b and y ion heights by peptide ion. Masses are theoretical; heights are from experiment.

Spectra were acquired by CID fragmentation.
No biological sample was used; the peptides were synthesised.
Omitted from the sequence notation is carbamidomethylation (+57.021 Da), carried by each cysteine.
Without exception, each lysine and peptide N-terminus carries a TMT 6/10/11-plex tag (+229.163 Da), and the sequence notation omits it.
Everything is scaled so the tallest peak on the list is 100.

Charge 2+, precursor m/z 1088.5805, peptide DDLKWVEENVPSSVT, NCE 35
• 345.197 → 2 b(1)
• 460.224 → 6 b(2)
• 490.251 → 12 y(5)
• 672.882 → 5 b(7)^2
• 737.403 → 10 b(8)^2
• 794.425 → 69 b(9)^2
• 843.959 → 100 b(10)^2
• 892.485 → 5 b(11)^2
• 930.566 → 6 b(4)
• 936.001 → 9 b(12)^2
• 961.447 → 8 y(9)
• 979.517 → 12 b(13)^2
• 1029.051 → 19 b(14)^2
• 1060.516 → 2 y(10)
• 1116.645 → 4 b(5)
• 1215.714 → 8 b(6)
• 1344.756 → 7 b(7)
• 1473.799 → 5 b(8)
• 1587.842 → 7 b(9)
• 1686.910 → 31 b(10)
• 1716.937 → 3 y(13)
• 1831.964 → 2 y(14)

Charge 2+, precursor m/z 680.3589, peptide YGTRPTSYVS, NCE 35
• 393.234 → 6 b(1)
• 402.732 → 1 b(5)^2
• 450.255 → 3 b(2)
• 453.256 → 3 b(6)^2
• 496.772 → 9 b(7)^2
• 551.303 → 7 b(3)
• 556.261 → 3 y(5)
• 578.303 → 54 b(8)^2
• 627.838 → 100 b(9)^2
• 653.314 → 6 y(6)
• 707.404 → 10 b(4)
• 809.415 → 2 y(7)
• 905.504 → 1 b(6)
• 910.463 → 2 y(8)
• 967.484 → 15 y(9)
• 992.536 → 2 b(7)
• 1155.600 → 9 b(8)

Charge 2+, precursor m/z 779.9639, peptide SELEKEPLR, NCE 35
• 288.203 → 4 y(2)
• 317.202 → 9 b(1)
• 385.256 → 75 y(3)
• 436.282 → 15 y(5)^2
• 446.245 → 31 b(2)
• 500.803 → 3 y(6)^2
• 514.298 → 10 y(4)
• 523.318 → 5 b(5)^2
• 557.345 → 30 y(7)^2
• 559.329 → 16 b(3)
• 587.840 → 26 b(6)^2
• 621.866 → 6 y(8)^2
• 636.366 → 2 b(7)^2
• 688.371 → 82 b(4)
• 692.908 → 42 b(8)^2
• 871.556 → 63 y(5)
• 1000.599 → 15 y(6)
• 1045.629 → 17 b(5)
• 1113.683 → 33 y(7)
• 1174.672 → 100 b(6)
• 1242.725 → 7 y(8)
• 1271.725 → 2 b(7)
• 1384.809 → 28 b(8)

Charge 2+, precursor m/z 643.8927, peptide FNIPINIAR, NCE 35
• 246.156 → 2 y(2)
• 342.214 → 4 y(6)^2
• 359.240 → 3 y(3)
• 377.239 → 17 b(1)
• 398.756 → 1 y(7)^2
• 455.777 → 7 y(8)^2
• 473.283 → 5 y(4)
• 491.282 → 60 b(2)
• 586.367 → 13 y(5)
• 604.366 → 95 b(3)
• 683.420 → 100 y(6)
• 701.418 → 4 b(4)
• 796.504 → 34 y(7)
• 814.502 → 26 b(5)
• 910.547 → 61 y(8)
• 928.545 → 45 b(6)
• 1041.629 → 22 b(7)
• 1112.667 → 29 b(8)

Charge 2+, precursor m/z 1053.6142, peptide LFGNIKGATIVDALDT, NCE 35
• 343.254 → 4 b(1)
• 490.323 → 2 b(2)
• 547.344 → 3 b(3)
• 630.397 → 10 b(8)^2
• 633.309 → 2 y(6)
• 661.387 → 3 b(4)
• 666.882 → 3 y(11)^2
• 680.921 → 26 b(9)^2
• 723.424 → 10 y(12)^2
• 737.463 → 28 b(10)^2
• 746.393 → 2 y(7)
• 774.471 → 4 b(5)
• 780.446 → 3 y(13)^2
• 786.997 → 27 b(11)^2
• 808.956 → 2 y(14)^2
• 844.511 → 96 b(12)^2
• 847.441 → 3 y(8)
• 880.030 → 68 b(13)^2
• 882.491 → 2 y(15)^2
• 918.478 → 5 y(9)
• 936.572 → 58 b(14)^2
• 975.499 → 6 y(10)
• 994.085 → 100 b(15)^2
• 1131.729 → 5 b(6)
• 1188.750 → 3 b(7)
• 1259.788 → 5 b(8)
• 1332.757 → 3 y(11)
• 1360.835 → 2 b(9)
• 1445.841 → 1 y(12)
• 1473.919 → 4 b(10)
• 1559.884 → 1 y(13)
• 1572.988 → 2 b(11)
• 1616.906 → 2 y(14)
• 1688.015 → 1 b(12)
• 1763.974 → 3 y(15)